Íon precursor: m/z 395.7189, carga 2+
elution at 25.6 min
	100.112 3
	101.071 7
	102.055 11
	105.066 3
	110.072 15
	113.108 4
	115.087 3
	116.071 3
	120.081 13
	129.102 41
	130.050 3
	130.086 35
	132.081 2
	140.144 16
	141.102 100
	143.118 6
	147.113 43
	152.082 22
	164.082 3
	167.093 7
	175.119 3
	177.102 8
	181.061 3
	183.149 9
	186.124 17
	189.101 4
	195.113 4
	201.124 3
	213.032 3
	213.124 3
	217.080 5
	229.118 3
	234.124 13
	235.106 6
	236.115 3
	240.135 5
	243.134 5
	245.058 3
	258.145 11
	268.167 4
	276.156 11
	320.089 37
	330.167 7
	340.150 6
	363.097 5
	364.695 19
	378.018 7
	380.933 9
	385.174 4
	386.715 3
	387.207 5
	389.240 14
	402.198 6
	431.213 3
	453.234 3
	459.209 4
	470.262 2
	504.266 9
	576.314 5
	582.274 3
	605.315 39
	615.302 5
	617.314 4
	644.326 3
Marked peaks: none made
Interpretation: none found

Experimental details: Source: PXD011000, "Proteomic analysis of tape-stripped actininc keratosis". Sample from Homo sapiens. Sample conditions: material: skin stratum corneum (tape strip); clinical group: actinic keratosis lesion. The proteins had been digested by trypsin. Measured on Q Exactive (HCD).